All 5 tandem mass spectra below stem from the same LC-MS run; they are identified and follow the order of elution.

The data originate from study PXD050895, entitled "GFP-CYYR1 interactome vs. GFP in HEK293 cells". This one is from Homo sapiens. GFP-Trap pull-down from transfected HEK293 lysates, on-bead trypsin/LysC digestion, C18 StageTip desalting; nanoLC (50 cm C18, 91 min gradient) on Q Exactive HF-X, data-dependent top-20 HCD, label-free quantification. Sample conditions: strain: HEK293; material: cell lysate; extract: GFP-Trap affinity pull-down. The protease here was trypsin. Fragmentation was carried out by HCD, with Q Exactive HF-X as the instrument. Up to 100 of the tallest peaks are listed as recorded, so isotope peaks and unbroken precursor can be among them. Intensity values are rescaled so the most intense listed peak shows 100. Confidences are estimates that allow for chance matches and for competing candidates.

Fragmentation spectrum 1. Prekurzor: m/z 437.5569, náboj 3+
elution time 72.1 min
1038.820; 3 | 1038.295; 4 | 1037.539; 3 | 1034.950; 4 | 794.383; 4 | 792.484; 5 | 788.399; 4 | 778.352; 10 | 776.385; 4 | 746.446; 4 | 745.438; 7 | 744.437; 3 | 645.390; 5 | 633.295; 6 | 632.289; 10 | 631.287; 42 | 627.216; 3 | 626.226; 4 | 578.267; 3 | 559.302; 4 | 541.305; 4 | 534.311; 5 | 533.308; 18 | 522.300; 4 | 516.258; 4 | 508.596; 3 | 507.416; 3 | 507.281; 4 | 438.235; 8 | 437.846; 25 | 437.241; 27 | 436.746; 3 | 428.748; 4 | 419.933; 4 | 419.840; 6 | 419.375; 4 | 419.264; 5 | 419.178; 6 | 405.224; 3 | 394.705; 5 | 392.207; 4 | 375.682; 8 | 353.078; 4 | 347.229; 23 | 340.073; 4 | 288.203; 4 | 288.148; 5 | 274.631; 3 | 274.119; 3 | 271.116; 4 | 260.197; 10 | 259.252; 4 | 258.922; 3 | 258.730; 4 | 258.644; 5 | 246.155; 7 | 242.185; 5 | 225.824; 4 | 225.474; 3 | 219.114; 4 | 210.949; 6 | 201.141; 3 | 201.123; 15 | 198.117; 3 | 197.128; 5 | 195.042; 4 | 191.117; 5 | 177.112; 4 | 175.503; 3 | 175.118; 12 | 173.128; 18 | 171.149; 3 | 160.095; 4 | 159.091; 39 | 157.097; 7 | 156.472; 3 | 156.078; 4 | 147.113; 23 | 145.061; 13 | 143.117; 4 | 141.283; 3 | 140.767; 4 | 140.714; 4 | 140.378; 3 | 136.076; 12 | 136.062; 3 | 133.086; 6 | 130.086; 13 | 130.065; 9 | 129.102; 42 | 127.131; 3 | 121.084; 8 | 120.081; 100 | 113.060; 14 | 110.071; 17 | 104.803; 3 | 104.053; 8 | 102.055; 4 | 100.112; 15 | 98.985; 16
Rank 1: MRLDDFWSLK
P(correct): 99%
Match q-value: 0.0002 | Measured neutral mass: 1309.649 Da
Fragment matches: immonium M (104.053); immonium F (120.081); immonium F isotope (121.084); y1-H2O (129.102); y1-NH3 (130.086); b2-NH3²⁺ (136.062); y1 (147.113); immonium W (159.091); immonium W isotope (160.095); b3²⁺ (201.123); y2-H2O (242.185); y4-NH3²⁺ (258.644); y2 (260.197); WS internal (274.119); b2 (288.148); y3 (347.229); b4 (516.258); y4 (533.308); y4 isotope (534.311); b5 (631.287); b5 isotope (632.289); b5 2nd isotope (633.295); b6 (778.352)

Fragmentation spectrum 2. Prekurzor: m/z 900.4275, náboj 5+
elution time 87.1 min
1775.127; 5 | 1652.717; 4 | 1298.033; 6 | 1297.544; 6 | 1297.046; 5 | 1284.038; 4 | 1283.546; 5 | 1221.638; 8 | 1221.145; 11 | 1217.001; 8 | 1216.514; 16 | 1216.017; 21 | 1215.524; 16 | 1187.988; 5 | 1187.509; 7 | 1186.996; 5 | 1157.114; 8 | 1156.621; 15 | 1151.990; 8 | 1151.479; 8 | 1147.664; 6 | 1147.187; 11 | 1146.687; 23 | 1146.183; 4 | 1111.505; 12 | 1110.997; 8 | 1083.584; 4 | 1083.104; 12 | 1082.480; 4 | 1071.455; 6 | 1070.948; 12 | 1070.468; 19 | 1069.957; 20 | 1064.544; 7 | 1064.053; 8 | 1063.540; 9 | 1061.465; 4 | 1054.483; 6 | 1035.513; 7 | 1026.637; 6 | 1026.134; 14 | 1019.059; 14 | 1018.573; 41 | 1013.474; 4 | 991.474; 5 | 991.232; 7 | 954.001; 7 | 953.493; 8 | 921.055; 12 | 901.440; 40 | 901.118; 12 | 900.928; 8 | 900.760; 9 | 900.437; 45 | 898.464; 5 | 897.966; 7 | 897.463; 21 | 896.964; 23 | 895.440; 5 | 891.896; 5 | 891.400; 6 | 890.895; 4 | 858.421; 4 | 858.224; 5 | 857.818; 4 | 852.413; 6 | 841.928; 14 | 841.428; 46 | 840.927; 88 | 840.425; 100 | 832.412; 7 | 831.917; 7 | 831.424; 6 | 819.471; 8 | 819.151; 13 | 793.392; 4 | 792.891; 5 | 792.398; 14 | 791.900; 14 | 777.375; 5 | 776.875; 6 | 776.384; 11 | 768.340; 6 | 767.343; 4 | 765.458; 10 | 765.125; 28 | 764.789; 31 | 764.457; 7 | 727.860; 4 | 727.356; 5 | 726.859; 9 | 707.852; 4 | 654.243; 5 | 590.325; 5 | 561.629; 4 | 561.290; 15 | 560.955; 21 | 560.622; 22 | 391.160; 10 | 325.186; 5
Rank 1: [-17.0265]-QHEEFIWLHDSFVENEDYAGYIIPPAPPRPDFDASREK
P(correct): 90%
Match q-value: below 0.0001 | Measured neutral mass: 4497.101 Da
Fragment matches: y15³⁺ (560.622); y15³⁺ isotope (560.955); y15³⁺ 2nd isotope (561.290); y15³⁺ 3rd isotope (561.629); y5 (590.325); b5 (654.243); y12²⁺ (707.852); b6 (767.343); b12-NH3²⁺ (768.340); y14²⁺ (791.900); y14²⁺ isotope (792.398); y15-H2O²⁺ (831.424); y15-NH3²⁺ (831.917); y15-NH3²⁺ isotope (832.412); y15²⁺ (840.425); y15²⁺ isotope (840.927); y15²⁺ 2nd isotope (841.428); y15²⁺ 3rd isotope (841.928); y7 (852.413); b14²⁺ (890.895); b14²⁺ isotope (891.400); b14²⁺ 2nd isotope (891.896); y16²⁺ (896.964); y16²⁺ isotope (897.463); y16²⁺ 2nd isotope (897.966); y16²⁺ 3rd isotope (898.464); y17²⁺ (953.493); y17²⁺ isotope (954.001); b17-NH3²⁺ (1061.465); y19²⁺ (1063.540); b17²⁺ (1069.957); b17²⁺ isotope (1070.468); b18²⁺ (1151.479); b18²⁺ isotope (1151.990); b19²⁺ (1186.996); b20²⁺ (1215.524); b20²⁺ isotope (1216.017); b20²⁺ 2nd isotope (1216.514); b21²⁺ (1297.046); b21²⁺ isotope (1297.544)

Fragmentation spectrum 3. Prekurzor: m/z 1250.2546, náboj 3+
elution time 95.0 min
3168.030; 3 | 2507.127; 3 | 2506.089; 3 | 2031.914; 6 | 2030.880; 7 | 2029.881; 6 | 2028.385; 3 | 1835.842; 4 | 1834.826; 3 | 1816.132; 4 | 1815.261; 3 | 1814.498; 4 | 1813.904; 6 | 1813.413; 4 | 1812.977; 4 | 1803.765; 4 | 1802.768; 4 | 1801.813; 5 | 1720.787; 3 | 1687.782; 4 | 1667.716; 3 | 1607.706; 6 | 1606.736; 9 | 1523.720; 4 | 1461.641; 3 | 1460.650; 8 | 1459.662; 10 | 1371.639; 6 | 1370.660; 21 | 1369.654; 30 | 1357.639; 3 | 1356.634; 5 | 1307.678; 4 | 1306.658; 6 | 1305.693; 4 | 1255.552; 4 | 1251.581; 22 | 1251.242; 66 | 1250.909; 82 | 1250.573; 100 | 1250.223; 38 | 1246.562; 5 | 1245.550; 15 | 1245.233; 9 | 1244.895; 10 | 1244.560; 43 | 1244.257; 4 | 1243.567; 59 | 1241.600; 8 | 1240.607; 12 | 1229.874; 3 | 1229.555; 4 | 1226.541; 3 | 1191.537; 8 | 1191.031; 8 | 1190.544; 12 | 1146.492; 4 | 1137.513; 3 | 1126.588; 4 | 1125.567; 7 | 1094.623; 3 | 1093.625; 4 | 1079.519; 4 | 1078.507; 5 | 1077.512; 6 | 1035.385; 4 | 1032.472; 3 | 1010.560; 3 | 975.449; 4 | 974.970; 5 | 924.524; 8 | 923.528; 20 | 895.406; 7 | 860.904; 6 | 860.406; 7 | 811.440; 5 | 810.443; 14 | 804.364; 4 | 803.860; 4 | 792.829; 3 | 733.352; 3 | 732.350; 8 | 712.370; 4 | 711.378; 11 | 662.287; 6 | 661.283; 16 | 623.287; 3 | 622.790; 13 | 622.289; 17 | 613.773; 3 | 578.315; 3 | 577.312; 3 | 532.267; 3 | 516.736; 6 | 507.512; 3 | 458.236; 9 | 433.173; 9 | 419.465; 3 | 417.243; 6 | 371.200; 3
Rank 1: [+42.0106]-ATRSPGVVISDDEPGYDLDLFCIPNHYAEDLER
P(correct): 99%
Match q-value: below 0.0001 | Measured neutral mass: 3747.742 Da
Fragment matches: b3 (371.200); y3 (417.243); b4 (458.236); y8²⁺ (516.736); y4 (532.267); y10-NH3²⁺ (613.773); y10²⁺ (622.289); y10²⁺ isotope (622.790); y10²⁺ 2nd isotope (623.287); PGYDLD internal (661.283); PGYDLD internal isotope (662.287); b7 (711.378); y6 (732.350); y6 isotope (733.352); y13²⁺ (803.860); y13²⁺ isotope (804.364); b8 (810.443); b8 isotope (811.440); y14²⁺ (860.406); y14²⁺ isotope (860.904); y7 (895.406); b9 (923.528); b9 isotope (924.524); b10 (1010.560); y8 (1032.472); b11 (1125.567); y9 (1146.492); y20²⁺ (1190.544); y10-NH3 (1226.541); b12 (1240.607); b12 isotope (1241.600); y10 (1243.567); p-H2O³⁺ (1244.257); y10 isotope (1244.560); y11 (1356.634); y11 isotope (1357.639); b13 (1369.654); b13 isotope (1370.660); y12 (1459.662); b15 (1523.720); y13 (1606.736); b17 (1801.813); y15 (1834.826); y15 isotope (1835.842)

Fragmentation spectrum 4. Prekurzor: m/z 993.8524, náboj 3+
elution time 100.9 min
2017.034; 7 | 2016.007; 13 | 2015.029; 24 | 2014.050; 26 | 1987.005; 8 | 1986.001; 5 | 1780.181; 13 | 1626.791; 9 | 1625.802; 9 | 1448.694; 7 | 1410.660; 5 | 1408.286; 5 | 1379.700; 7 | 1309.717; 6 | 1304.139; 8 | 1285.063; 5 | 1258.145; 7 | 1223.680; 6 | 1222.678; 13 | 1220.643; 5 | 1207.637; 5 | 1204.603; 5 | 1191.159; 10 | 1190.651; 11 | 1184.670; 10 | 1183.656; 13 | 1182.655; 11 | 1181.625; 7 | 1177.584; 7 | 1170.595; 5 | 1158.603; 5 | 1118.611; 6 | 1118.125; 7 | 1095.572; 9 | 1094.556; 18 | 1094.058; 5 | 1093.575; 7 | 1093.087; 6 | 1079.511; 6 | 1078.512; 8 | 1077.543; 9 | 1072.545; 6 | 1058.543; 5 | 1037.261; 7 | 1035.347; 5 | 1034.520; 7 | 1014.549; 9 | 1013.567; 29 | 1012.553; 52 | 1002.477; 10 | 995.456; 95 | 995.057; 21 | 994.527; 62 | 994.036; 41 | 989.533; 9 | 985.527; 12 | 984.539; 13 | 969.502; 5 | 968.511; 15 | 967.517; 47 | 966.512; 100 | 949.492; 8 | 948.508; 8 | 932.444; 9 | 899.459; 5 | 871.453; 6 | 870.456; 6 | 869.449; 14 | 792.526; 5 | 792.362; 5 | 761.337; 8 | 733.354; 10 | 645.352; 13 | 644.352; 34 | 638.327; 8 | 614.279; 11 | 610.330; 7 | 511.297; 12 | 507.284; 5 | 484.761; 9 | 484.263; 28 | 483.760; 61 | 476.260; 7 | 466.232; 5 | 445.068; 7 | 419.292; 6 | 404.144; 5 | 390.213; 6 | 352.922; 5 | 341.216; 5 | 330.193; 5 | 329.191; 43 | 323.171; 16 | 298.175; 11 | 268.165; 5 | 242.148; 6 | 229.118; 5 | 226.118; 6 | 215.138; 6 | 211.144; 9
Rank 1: [+42.0106]-AALGRPFSGLPLSGGSDFLQPPQPAFPGR
P(correct): 99%
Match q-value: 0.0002 | Measured neutral mass: 2978.535 Da
Fragment matches: LP internal (211.144); QP internal (226.118); LQ internal (242.148); GLP internal (268.165); b3 (298.175); QPP internal (323.171); y3 (329.191); y3 isotope (330.193); y4 (476.260); y9²⁺ (483.760); y9²⁺ isotope (484.263); y9²⁺ 2nd isotope (484.761); b5 (511.297); PPQPAF internal (638.327); y6 (644.352); y6 isotope (645.352); y8 (869.449); y8 isotope (870.456); y8 2nd isotope (871.453); b9 (899.459); y9-NH3 (949.492); y9 (966.512); y9 isotope (967.517); b10 (1012.553); y10-NH3 (1077.543); y10 (1094.556); y23-H2O²⁺ (1177.584); y11 (1207.637); b12 (1222.678); b12 isotope (1223.680); b13 (1309.717); b17 (1625.802); b20 (2014.050)

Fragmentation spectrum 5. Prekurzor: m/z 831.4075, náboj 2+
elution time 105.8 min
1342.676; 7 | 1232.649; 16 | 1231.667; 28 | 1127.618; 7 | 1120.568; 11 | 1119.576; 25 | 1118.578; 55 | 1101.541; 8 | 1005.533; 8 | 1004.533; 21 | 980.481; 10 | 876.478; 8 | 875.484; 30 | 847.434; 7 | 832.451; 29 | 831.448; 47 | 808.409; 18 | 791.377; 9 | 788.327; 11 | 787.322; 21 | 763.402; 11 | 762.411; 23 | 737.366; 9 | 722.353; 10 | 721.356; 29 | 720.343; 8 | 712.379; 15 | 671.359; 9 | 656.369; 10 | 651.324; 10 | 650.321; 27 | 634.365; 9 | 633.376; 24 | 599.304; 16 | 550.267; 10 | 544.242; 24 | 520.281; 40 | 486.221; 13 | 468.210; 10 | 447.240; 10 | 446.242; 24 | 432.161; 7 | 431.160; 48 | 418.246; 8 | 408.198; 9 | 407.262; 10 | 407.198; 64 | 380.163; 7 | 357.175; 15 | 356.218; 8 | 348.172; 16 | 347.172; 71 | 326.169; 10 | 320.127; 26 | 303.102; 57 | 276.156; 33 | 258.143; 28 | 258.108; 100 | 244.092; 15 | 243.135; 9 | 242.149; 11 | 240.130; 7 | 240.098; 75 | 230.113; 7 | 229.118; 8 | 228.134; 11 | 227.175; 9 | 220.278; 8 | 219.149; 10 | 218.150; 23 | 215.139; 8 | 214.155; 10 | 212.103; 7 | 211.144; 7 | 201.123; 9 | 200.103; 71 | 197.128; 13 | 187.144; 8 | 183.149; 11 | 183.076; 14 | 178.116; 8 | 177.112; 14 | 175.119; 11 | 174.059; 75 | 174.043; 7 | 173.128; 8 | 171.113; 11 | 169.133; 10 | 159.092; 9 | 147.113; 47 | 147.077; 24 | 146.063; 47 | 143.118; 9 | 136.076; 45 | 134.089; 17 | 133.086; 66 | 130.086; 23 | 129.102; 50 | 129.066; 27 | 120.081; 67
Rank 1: [+42.0106]-MEQLNELELLMEK
P(correct): 99%
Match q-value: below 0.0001 | Measured neutral mass: 1660.800 Da
Fragment matches: y1-H2O (129.102); y1-NH3 (130.086); a1 (146.063); y1 (147.113); b1 (174.059); y2-H2O (258.143); y2 (276.156); b2 (303.102); LEL internal (356.218); LNE internal (357.175); y3 (407.198); y3 isotope (408.198); b3 (431.160); b3 isotope (432.161); NELE internal (486.221); y4 (520.281); b4 (544.242); y11-H2O²⁺ (671.359); y6 (762.411); b6 (787.322); b6 isotope (788.327); y7 (875.484); y8 (1004.533); y8 isotope (1005.533); y9-NH3 (1101.541); y9 (1118.578); y9 isotope (1119.576); y10 (1231.667); y11-NH3 (1342.676)